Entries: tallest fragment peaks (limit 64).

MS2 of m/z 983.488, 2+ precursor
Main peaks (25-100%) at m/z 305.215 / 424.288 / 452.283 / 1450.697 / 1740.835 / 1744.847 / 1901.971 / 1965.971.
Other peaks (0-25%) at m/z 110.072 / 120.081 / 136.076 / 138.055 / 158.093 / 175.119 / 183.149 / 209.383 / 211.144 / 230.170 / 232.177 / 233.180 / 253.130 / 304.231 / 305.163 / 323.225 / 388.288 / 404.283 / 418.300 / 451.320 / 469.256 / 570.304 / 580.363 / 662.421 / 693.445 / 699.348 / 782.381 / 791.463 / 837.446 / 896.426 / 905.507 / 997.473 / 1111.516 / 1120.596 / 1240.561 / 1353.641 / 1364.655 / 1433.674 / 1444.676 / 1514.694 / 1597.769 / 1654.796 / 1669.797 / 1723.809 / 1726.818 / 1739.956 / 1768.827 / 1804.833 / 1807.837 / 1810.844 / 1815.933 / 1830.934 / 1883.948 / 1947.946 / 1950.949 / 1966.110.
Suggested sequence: [TMTpro]-FPLENTNM[Oxidation]ETFFR
Match probability: 0.99
Modifications: a TMTpro tag on the N-terminus and oxidation on M8
Formula: C83[13C]7H133N19[15N]2O26S
Explained intensity: 44%
Bond coverage: 9 of 12
Protein's organism: Python bivittatus
Residues the ladder does not order: P2-L3, T6-N7
Ion assignments: [(120.08, "immonium F"), (158.09, "y1-NH3+"), (175.12, "y1+"), (305.16, "y2-NH3+"), (305.22, "whole tag"), (424.29, "a1+"), (452.28, "b1+"), (469.26, "y3+"), (570.30, "y4+"), (662.42, "b3+"), (699.35, "y5+"), (782.38, "y6-CH4SO+"), (791.46, "b4+"), (896.43, "y7-CH4SO+"), (905.51, "b5+"), (997.47, "y8-CH4SO+"), (1111.52, "y9-CH4SO+"), (1120.60, "b7+"), (1240.56, "y10-CH4SO+"), (1353.64, "y11-CH4SO+"), (1450.70, "y12-CH4SO+"), (1514.69, "y12+"), (1965.97, "precursor+")]

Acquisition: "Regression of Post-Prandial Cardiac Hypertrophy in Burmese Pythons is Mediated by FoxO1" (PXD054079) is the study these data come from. Species sampled: Python bivittatus. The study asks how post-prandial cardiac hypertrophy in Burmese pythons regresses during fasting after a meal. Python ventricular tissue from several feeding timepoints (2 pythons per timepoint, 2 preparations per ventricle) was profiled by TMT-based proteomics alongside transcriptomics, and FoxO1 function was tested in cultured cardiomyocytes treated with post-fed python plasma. Recorded for this sample: material: heart ventricle tissue; mixed: pooled feeding timepoints (TMT multiplex). Protease for the digest: trypsin. Instrument for these spectra: Q Exactive HF-X. Fragment peaks have been charge-reduced to 1+ wherever their charge could be determined.